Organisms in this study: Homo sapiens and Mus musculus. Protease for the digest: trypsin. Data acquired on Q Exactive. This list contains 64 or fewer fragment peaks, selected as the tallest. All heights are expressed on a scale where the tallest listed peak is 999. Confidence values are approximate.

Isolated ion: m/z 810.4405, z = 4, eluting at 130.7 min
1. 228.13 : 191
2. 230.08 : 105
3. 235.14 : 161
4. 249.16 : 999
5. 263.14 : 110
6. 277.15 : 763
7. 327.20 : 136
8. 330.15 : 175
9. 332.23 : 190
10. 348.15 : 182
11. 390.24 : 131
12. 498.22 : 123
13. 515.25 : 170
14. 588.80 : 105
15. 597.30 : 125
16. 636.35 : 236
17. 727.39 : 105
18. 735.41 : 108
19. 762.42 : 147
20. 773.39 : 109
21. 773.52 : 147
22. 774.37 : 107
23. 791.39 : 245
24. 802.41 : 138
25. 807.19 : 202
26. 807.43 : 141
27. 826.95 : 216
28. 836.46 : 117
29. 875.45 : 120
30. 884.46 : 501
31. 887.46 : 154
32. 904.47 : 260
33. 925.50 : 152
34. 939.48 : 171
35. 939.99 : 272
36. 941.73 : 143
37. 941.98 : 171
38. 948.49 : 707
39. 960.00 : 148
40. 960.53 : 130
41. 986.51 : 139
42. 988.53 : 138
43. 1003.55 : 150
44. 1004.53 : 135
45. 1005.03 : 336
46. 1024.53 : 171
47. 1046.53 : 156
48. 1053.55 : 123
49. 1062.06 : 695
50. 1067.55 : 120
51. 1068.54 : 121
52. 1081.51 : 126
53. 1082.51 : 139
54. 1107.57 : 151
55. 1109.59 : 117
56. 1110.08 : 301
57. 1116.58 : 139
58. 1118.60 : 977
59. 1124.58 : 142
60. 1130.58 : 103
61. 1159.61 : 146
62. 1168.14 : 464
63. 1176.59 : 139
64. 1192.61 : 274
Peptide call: IYLTADNLVLNLQDESFTRGSDSLIKGKK 0.90
Molecular formula: C143H236N38O47 | Theoretical neutral mass: 3237.7245 Da | Precursor mass error: +2.6 ppm | Bond coverage: 13 of 28 | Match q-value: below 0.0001 | Organism: Homo sapiens | Stretches of unproven order: I1-Y2, T4-N7, S16-D22, S23-K26, G27-K29
Labelled peaks: y3 332.23; y7 773.52; y14++ 762.42; y15++ 826.95; y16++ 884.46; y17++ 948.49; y18++ 1005.03; y19++ 1062.06; y20++ 1118.60; y21++ 1168.14; b2 277.15; b3 390.24; b7 791.39; b8 904.47; b9 1003.55; y16-H2O++ 875.45; y19-NH3++ 1053.55; y20-H2O++ 1109.59; y20-NH3++ 1110.08; y21-NH3++ 1159.61; b7-H2O 773.39; b9-NH3 986.51; a2 249.16; int NL 228.13; int DN 230.08; int NLV 327.20